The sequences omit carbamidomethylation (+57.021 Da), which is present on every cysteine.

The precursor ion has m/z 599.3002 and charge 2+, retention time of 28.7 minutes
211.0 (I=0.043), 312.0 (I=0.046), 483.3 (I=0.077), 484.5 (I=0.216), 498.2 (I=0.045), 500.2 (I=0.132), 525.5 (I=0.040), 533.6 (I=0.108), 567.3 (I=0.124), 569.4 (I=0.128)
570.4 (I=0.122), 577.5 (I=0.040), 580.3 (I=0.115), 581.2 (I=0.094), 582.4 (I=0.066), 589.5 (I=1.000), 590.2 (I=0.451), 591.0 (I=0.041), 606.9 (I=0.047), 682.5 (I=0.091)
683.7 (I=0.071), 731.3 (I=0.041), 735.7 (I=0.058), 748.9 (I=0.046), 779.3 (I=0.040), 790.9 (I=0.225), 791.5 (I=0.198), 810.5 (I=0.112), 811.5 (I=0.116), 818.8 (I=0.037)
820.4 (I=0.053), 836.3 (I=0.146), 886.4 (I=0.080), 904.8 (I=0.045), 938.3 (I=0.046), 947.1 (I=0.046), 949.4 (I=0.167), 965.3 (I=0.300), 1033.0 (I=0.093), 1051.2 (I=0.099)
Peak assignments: 483.3 [y9++], 591.0 [b6], 779.3 [y7], 836.3 [y8], 938.3 [b9], 965.3 [y9], 1051.2 [b10]
Possible peptides:
1. TMEGTAM[+15.9949]SLLK [very strong]
Modifications: oxidation on M7 | Elemental formula: C49H88N12O18S2 | Monoisotopic mass: 1196.5781 Da | Precursor error: +6.5 ppm | Cleavages seen: 6 of 10 | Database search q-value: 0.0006 | Protein's organism: Trichococcus patagoniensis | Measured neutral mass: 1196.586 Da | Stretches of unproven order: T1-M2, T5-A6, M7-L9

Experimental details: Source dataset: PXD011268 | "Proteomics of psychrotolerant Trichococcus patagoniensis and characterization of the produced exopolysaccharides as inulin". The biological material was derived from Trichococcus patagoniensis. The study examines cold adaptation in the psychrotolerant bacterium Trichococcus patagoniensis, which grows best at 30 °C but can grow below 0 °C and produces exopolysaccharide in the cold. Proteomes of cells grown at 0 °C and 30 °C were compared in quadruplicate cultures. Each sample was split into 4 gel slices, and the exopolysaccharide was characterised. Protein cleavage by trypsin. Tandem mass spectra were obtained on LTQ Orbitrap by means of CID fragmentation. MS2 resolution: low (0.5 m/z tolerance).